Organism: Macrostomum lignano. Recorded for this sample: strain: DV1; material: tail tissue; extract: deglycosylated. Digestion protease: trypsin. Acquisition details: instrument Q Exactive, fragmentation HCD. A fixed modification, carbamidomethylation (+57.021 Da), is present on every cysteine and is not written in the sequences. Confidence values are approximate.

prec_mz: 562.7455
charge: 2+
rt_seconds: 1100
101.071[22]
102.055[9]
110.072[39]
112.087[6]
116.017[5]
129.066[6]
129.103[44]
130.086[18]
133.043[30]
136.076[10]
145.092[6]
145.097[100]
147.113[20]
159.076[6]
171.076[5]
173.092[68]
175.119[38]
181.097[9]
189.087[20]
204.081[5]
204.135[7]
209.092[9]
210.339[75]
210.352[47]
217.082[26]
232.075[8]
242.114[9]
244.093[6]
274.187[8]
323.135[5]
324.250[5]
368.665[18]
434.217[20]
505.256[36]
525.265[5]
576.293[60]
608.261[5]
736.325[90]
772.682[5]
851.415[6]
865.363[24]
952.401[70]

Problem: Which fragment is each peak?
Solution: {"175.119": "y1", "274.187": "y2", "434.217": "y3", "505.256": "y4", "576.293": "y5", "736.325": "y6", "368.665": "y6++", "865.363": "y7", "952.401": "y8", "173.092": "b2", "242.114": "b3-H2O", "145.097": "a2", "159.076": "internal-AS", "189.087": "internal-SE-CO", "204.081": "internal-CA-CO", "217.082": "internal-SE", "232.075": "internal-CA", "102.055": "Imm-E", "112.087": "Imm-R-NH3", "133.043": "Imm-C(cam)"}

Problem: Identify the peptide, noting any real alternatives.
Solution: TASECAACVR
Confidence: 99%